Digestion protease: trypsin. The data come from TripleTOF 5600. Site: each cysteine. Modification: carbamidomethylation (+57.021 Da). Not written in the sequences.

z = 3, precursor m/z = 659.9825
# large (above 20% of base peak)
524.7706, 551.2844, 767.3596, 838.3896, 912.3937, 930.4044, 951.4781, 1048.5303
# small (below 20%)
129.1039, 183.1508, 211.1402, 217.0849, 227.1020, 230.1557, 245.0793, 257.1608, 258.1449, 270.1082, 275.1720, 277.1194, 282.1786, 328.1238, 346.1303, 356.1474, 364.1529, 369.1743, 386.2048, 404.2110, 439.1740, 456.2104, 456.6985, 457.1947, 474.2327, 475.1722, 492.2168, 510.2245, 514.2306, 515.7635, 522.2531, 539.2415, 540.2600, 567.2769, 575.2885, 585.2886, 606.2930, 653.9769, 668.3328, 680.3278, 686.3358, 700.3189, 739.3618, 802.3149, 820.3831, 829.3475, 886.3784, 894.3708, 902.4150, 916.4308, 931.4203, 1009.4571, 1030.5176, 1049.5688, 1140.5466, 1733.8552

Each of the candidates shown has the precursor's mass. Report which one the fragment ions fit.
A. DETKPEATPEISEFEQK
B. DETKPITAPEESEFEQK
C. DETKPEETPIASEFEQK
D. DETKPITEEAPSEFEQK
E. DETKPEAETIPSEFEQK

Candidate C, DETKPEETPIASEFEQK.

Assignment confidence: confident, 99%
Peak labels:
ion	m/z
y2	275.1720
y3	404.2110
y4	551.2844
y5	680.3278
y6	767.3596
y7	838.3896
y8	951.4781
y9	1048.5303
y9++	524.7706
y10++	575.2885
y15	1733.8552
b2	245.0793
b3	346.1303
b6	700.3189
b7	829.3475
b8	930.4044
b9++	514.2306
b10	1140.5466
b11++	606.2930
b16++	916.4308
y1-H2O	129.1039
y2-H2O	257.1608
y2-NH3	258.1449
y3-H2O	386.2048
y7-H2O	820.3831
y9-H2O	1030.5176
y9-H2O++	515.7635
b4-H2O	456.2104
b4-NH3	457.1947
b8-H2O	912.3937
b8-H2O++	456.6985
b9-H2O	1009.4571
a2	217.0849
a8	902.4150
precursor-H2O+++	653.9769
int(PE)	227.1020
int(EF)	277.1194
int(PEE)	356.1474
int(SEF)	364.1529